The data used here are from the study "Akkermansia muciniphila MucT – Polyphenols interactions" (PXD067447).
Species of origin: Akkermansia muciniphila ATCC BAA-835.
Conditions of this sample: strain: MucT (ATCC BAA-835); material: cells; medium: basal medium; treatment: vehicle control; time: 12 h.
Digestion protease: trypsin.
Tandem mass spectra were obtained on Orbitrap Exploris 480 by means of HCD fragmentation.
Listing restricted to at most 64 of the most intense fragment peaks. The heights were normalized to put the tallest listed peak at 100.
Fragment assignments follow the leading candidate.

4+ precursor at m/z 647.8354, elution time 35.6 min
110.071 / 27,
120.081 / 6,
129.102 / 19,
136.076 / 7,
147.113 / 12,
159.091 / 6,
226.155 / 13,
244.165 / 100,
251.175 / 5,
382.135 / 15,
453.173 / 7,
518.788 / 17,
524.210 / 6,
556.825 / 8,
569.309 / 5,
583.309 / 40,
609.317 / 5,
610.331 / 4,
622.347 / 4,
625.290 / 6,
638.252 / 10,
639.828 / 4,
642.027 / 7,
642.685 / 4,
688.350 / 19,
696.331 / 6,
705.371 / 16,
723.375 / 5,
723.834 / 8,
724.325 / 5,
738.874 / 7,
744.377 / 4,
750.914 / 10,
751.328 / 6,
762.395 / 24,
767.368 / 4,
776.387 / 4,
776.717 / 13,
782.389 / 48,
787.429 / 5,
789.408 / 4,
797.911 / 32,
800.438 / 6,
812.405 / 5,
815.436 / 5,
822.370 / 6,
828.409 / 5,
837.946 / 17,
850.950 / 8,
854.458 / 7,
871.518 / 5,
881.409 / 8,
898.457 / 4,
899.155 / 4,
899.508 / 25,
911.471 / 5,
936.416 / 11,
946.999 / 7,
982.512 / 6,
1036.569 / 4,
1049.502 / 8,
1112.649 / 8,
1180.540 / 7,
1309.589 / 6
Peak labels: y1 = 147.113, y2 = 244.165, y5 = 625.290, y6 = 696.331, y7 = 767.368, y8 = 881.409, b7 = 800.438, b8 = 899.508, b9 = 1036.569, b9^2 = 518.788, b10^2 = 583.309, b12^2 = 705.371, b13^2 = 762.395, b14^2 = 797.911, b15^2 = 854.458, b16^2 = 911.471, b17^2 = 946.999, b18^2 = 982.512, b21^3 = 782.389, y1-H2O = 129.102, y2-H2O = 226.155, b11-H2O^2 = 639.828, a8 = 871.518, int. HED = 382.135, int. AHED = 453.173, immonium H = 110.071, immonium F = 120.081
Match: NAFRPLTVHEMLNALNAAHEDPK [99%]
Mods: none
Elemental formula: C113H178N34O34S
Precursor mass error: +6.2 ppm
Share of listed intensity explained: 65%
Backbone bonds with an ion: 13 of 22
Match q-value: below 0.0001
Protein match: 1,4-dihydroxy-2-naphthoyl-CoA synthase (menB, B2UMY4)
Species: Akkermansia muciniphila
Neutral mass: 2587.312 Da
Order not shown by the fragments: N1-T7, M11-L12, H19-D21